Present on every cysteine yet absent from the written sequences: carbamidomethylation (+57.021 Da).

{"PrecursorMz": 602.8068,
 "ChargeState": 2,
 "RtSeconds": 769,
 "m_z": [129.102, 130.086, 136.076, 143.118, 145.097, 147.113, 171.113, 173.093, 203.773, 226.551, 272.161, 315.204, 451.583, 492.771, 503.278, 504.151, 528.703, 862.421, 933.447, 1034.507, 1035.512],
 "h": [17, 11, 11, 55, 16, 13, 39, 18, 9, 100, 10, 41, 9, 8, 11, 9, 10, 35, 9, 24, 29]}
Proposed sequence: AVTATEESTPAK [99%]
Mods: none | Chemical formula: C50H85N13O21 | Calculated mass: 1203.5983 Da | Intensity explained: 68% | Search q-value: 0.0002 | From protein: FK506-binding protein (FOMPIDRAFT_1024919, S8DYZ1) | Order not shown by the fragments: A1-V2, T5-E7, S8-T9, P10-A11
Fragment matches: 147.113: y1 | 315.204: y3 | 503.278: y5 | 862.421: y8 | 933.447: y9 | 1034.507: y10 | 171.113: b2 | 272.161: b3 | 129.102: y1-H2O | 130.086: y1-NH3 | 143.118: a2 | 145.097: internal TA-CO | 173.093: internal TA | 1035.512: y10 13C

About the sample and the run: The analysed material came from Fomitopsis pinicola. Protease: trypsin. Tandem mass spectra were obtained on Orbitrap Exploris 480.